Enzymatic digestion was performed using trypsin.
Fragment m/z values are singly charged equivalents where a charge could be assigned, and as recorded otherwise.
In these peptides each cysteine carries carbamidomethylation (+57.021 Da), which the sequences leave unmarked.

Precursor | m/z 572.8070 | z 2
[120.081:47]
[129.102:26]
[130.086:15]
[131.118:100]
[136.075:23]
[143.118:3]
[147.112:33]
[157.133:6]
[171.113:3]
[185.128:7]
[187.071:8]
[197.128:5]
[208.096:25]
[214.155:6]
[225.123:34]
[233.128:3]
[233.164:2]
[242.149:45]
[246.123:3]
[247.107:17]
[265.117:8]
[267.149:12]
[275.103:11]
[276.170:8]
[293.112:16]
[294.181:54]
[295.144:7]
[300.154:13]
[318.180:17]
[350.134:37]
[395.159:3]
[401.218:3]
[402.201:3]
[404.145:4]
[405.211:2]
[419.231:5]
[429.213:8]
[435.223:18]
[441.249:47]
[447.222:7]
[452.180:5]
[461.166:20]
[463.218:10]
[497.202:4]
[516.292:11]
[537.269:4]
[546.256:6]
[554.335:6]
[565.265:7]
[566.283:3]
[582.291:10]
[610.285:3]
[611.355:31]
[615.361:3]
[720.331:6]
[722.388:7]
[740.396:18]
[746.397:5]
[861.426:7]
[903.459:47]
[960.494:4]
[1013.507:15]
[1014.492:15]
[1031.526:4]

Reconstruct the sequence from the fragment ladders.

Neutral mass 1143.599 Da (precursor m/z 572.8070, 2+).

y ions read from the C-terminal end; the starting point is water plus a proton (19.018):
y1 147.112: +128.094 = K
y2 294.181: +147.069 = F
y3 441.249: +147.068 = F
y4 554.335: +113.086 = L/I
y5 611.355: +57.020 = G
y6 740.396: +129.041 = E
y7 903.459: +163.063 = Y
y8 1031.526: +128.067 = Q
From the final y ion to the full peptide (MH+): 113.08 = L/I

b series (read from the N-terminus; start 1.007, a proton):
b2 242.149: +241.142 = a gap that may be L/I + Q (this step gives no order)
b3 405.211: +163.062 = Y

Peptide: LQYEGLFFK | calculated mass: 1143.596 Da. The mass differences alone cannot distinguish L from I.

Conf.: almost certain
Peak annotations: 147.112 = y1; 294.181 = y2; 441.249 = y3; 554.335 = y4; 611.355 = y5; 740.396 = y6; 903.459 = y7; 1031.526 = y8; 242.149 = b2; 405.211 = b3; 129.102 = y1-H2O; 130.086 = y1-NH3; 276.170 = y2-H2O; 722.388 = y6-H2O; 1013.507 = y8-H2O; 1014.492 = y8-NH3; 225.123 = b2-NH3; 214.155 = a2; 143.118 = int. GL-CO; 171.113 = int. GL; 187.071 = int. EG; 265.117 = int. YE-CO; 267.149 = int. FF-CO; 275.103 = int. YE-H2O; 293.112 = int. YE; 295.144 = int. FF; 300.154 = int. EGL; 318.180 = int. GLF; 350.134 = int. YEG; 447.222 = int. EGLF; 463.218 = int. YEGL; 120.081 = F immonium; 136.075 = Y immonium